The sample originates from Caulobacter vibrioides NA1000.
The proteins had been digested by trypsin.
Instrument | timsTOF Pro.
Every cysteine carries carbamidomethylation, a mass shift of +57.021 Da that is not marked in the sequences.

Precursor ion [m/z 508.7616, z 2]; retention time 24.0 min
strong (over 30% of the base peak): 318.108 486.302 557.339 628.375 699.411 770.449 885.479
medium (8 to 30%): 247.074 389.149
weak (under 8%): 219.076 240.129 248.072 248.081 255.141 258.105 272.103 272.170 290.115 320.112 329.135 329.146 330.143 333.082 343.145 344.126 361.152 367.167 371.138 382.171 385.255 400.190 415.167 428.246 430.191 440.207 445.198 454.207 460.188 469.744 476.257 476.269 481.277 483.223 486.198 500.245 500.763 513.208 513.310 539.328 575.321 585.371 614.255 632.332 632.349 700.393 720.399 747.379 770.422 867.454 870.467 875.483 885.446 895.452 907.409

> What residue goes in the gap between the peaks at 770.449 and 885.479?
The observed gap, 115.030, agrees with the residue mass of aspartate (D), 115.027.

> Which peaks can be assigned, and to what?
y2 +PR (272.170), y3 +L (385.255), y4 +T (486.302), y5 +A (557.339), y6 +A (628.375), y7 +A (699.411), y8 +A (770.449), y9 +D (885.479), b2 +MD (247.074), b3 +A (318.108), b4 +A (389.149), b5 +A (460.188), y2-NH3 (255.141), y5-H2O (539.328), b4-H2O (371.138), b6-H2O (513.208), b7-H2O (614.255), a2 (219.076), a3 (290.115), a4 (361.152), p-NH3²⁺ (500.245), internal DAA (258.105), internal DAAA (329.146)

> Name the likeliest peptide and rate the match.
1) MDAAAATLPR (prob. 99%)

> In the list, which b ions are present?
b2, b3, b4 and b5.

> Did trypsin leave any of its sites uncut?
The peptide contains none.

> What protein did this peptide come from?
Octaprenyl diphosphate synthase (CCNA_02198, A0A0H3C986), residues 1 to 10.